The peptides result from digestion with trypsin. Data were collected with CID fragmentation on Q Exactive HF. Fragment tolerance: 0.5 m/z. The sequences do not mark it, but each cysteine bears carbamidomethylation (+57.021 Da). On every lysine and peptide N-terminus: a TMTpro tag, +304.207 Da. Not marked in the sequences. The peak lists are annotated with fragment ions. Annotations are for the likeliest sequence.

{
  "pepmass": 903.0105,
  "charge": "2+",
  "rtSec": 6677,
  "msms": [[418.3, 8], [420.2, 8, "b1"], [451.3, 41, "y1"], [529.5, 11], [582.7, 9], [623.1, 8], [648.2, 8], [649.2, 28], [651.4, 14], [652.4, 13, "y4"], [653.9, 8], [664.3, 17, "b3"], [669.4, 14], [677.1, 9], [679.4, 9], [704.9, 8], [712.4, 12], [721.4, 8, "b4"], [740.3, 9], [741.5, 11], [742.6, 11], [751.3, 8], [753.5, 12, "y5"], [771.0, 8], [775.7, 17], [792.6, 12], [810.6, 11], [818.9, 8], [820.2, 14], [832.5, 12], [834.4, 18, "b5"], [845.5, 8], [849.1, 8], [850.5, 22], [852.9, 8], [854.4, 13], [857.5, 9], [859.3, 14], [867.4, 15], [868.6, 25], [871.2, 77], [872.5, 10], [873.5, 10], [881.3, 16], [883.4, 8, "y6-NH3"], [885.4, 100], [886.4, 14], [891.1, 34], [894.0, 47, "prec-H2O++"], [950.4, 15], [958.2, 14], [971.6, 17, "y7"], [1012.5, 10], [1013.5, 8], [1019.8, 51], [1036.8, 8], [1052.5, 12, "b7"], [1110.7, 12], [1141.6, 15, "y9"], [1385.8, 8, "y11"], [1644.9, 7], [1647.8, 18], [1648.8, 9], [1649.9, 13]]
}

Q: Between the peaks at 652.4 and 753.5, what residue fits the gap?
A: The gap equals 101.1 and corresponds to threonine (T), which has a residue mass of 101.0.

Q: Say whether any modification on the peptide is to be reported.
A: The answer is no.

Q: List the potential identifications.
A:
  DMIGIAFTGSGK | near certain

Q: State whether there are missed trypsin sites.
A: No site was missed.